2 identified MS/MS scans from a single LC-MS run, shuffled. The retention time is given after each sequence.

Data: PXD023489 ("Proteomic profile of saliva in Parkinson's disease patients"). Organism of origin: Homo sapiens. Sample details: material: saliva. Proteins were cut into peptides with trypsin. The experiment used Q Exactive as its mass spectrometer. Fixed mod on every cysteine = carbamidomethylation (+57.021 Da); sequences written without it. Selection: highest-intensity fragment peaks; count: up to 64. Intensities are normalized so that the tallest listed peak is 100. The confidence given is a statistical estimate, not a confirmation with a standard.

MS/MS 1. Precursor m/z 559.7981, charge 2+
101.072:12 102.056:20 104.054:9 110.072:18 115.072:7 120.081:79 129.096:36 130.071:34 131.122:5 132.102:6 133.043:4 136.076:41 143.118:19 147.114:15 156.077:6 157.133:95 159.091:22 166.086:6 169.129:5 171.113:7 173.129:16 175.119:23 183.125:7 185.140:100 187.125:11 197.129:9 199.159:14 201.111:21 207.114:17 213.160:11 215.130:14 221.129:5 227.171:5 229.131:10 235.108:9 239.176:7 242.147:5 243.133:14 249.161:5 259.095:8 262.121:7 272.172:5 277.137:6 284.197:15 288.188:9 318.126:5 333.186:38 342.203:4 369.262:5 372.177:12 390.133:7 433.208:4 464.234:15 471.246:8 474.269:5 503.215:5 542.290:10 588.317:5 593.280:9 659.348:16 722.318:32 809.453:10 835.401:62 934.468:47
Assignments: imm(E) (102.06) | imm(M) (104.05) | y1 (147.11) | a2 (157.13) | imm(W) (159.09) | b3 (284.20) | y2 (333.19) | internal VLE (342.20) | internal LEE (372.18) | internal EEM (390.13) | y3 (464.23) | internal VLEE (471.25) | internal LEEM (503.22) | y4 (593.28) | y5 (722.32) | y6 (835.40) | y7 (934.47)
Peptide call: ALVLEEMWK - confident
tR = 126.6 min

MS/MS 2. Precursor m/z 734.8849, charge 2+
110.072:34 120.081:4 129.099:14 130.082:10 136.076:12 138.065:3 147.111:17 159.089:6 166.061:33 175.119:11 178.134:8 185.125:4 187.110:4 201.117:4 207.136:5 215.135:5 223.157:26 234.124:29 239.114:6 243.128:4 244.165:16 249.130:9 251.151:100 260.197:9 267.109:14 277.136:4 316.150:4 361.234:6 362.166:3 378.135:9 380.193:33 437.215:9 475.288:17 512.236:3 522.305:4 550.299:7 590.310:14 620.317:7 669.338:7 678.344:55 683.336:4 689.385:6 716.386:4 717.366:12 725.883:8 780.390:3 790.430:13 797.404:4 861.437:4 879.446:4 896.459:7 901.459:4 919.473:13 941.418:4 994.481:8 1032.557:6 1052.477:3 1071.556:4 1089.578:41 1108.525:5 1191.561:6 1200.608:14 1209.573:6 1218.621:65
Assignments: imm(H) (110.07) | y1 (147.11) | a2 (223.16) | internal HE-CO (239.11) | b2 (251.15) | y2 (260.20) | internal HE (267.11) | internal TVD (316.15) | b3 (380.19) | b4 (437.22) | y4 (475.29) | a5 (522.31) | b5 (550.30) | y5 (590.31) | y12-H2O++ (669.34) | y12++ (678.34) | y6 (689.39) | precursor-H2O++ (725.88) | b7 (780.39) | y7 (790.43) | y8-H2O (901.46) | y8 (919.47) | b9 (994.48) | y9 (1032.56) | y10 (1089.58) | b10 (1108.53) | b11-H2O (1191.56) | y11-H2O (1200.61) | b11 (1209.57) | y11 (1218.62)
Peptide call: LHEGLETVDNTLK - confident
tR = 64.3 min